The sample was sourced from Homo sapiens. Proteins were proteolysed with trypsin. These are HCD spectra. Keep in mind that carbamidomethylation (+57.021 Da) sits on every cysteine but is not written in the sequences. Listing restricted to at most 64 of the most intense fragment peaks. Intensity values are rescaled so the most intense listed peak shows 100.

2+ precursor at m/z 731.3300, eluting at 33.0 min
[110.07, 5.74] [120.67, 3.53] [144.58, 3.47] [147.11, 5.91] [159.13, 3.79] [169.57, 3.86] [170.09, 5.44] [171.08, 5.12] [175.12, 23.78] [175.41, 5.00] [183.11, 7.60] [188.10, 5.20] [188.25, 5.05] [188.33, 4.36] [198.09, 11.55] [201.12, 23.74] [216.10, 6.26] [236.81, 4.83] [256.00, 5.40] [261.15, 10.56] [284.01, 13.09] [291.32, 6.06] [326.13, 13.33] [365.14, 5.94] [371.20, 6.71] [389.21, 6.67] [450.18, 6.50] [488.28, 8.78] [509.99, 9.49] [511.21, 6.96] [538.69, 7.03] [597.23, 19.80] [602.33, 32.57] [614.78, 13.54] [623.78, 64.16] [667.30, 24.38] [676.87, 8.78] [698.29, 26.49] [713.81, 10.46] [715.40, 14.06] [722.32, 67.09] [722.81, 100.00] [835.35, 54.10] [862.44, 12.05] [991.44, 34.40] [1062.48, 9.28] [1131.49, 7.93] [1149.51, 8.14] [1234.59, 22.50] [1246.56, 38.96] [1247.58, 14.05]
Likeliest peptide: QSPSAGVHTFCDR
Probability: 99%
Mods: only the fixed ones | Chemical formula: C60H92N20O21S | Error: -0.8 ppm | Explained intensity: 65% | Bond coverage: 10 of 12 | Protein match: WD and tetratricopeptide repeats protein 1 (WDTC1, Q8N5D0) | Position in protein: 226-238 | Observed mass: 1460.645 Da | Order taken from the database: G6-V7, C11-D12
Fragment assignments: 722.81 [p-NH3²⁺], 722.32 [p-H2O²⁺], 623.78 [y11²⁺], 835.35 [y6], 1246.56 [y11], 991.44 [y8], 698.29 [y5], 667.30 [y12²⁺], 175.12 [y1], 597.23 [y4], 614.78 [y11-H2O²⁺], 198.09 [b2-H2O], 1062.48 [y9], 1149.51 [y10], 1131.49 [y10-H2O], 511.21 [b6-NH3], 450.18 [y3], 216.10 [b2], 110.07 [imm H], 188.10 [a2]